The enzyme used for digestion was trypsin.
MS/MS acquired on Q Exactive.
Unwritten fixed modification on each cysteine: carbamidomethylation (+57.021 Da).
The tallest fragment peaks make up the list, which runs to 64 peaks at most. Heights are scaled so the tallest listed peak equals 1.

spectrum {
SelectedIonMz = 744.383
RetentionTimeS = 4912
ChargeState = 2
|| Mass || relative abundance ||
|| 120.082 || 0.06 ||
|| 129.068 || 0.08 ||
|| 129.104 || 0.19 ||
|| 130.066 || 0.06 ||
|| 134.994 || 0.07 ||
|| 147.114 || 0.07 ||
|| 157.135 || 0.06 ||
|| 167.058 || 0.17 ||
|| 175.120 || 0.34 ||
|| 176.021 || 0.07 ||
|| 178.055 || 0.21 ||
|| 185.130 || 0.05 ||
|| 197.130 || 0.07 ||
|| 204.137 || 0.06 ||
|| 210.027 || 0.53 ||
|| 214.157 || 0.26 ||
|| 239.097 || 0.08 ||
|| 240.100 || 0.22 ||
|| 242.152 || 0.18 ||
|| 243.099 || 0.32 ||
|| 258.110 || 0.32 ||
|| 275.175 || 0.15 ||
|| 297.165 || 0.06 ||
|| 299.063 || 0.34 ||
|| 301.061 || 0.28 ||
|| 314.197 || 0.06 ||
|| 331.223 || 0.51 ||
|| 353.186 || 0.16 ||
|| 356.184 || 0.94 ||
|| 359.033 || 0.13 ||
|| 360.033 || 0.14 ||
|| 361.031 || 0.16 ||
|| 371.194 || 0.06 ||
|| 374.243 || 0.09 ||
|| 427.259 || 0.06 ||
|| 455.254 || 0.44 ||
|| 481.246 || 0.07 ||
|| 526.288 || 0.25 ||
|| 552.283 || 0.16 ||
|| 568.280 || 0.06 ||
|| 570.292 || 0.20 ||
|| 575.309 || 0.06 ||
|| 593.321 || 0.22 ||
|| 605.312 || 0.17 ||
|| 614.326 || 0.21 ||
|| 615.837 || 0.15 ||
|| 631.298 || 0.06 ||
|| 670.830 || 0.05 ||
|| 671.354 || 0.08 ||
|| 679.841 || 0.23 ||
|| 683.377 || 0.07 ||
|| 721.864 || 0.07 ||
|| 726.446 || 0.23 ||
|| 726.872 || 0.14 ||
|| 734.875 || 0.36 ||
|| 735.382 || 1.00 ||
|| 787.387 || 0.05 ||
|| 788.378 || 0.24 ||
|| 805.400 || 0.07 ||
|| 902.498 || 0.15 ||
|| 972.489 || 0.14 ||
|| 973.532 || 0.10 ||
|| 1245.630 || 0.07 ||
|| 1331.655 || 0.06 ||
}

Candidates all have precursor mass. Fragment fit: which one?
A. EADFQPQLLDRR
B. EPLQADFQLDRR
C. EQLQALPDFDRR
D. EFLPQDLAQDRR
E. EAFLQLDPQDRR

C = EQLQALPDFDRR.

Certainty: secure, 99%
Marked peaks: 735.382 prec-H2O²⁺, 331.223 y2, 175.120 y1, 258.110 b2, 788.378 y6-NH3, 240.100 b2-H2O, 593.321 y4, 570.292 b5, 353.186 b3-H2O, 552.283 b5-H2O, 615.837 y10²⁺, 972.489 y8-NH3, 671.354 y11-NH3²⁺, 805.400 y6, 481.246 b4-H2O, 683.377 b6, 371.194 b3, 575.309 y4-H2O, 120.082 imm(F), 314.197 y2-NH3, 787.387 y6-H2O